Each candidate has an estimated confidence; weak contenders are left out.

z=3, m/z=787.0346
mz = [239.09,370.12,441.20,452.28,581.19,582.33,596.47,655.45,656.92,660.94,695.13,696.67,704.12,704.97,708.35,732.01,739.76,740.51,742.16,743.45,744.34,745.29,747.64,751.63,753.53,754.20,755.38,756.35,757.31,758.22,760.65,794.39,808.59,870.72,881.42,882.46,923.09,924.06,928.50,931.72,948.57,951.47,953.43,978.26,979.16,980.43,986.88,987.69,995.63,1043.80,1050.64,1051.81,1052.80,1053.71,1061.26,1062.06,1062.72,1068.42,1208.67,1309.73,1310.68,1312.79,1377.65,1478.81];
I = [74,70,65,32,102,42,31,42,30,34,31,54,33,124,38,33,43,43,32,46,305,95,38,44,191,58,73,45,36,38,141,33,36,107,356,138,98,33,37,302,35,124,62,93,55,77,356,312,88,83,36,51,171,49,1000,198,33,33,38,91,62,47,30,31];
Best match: THMQD(-h2o)LKDVTNNVHYENYR 45%; alternatively THMQDLKD(-h2o)VTNNVHYENYR 40%
Too few site-determining ions to place the modification firmly.
Measured neutral mass: 2358.082 Da
Peak assignments (best match): b2 at 239.09, b3 at 370.12, y6^2 at 441.20, y3 at 452.28, y4 at 581.19, y4 iso1 at 582.33, y10^2 at 655.45, y11^2 at 704.97, b6 at 708.35, b13^2 at 739.76, y5 at 744.34, y5 iso1 at 745.29, y12-H2O^2 or y18^3 at 753.53, y6 at 881.42, y6 iso1 at 882.46, y15^2 at 931.72, b8 at 951.47, y7 at 980.43, y16^2 at 995.63, b9 at 1050.64, y17^2 at 1061.26, y9 at 1208.67, y10 at 1309.73, y10 iso1 at 1310.68, b13 at 1478.81

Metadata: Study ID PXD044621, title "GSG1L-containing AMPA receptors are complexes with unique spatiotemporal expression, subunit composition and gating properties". The sample derives from Rattus norvegicus. Sample conditions: material: brain membranes; extract: affinity purified protein complexes, in-gel tryptic digest. The enzyme used for digestion was trypsin. Tandem mass spectra were obtained on LTQ Orbitrap Elite. Fragment tolerance: 0.5 m/z.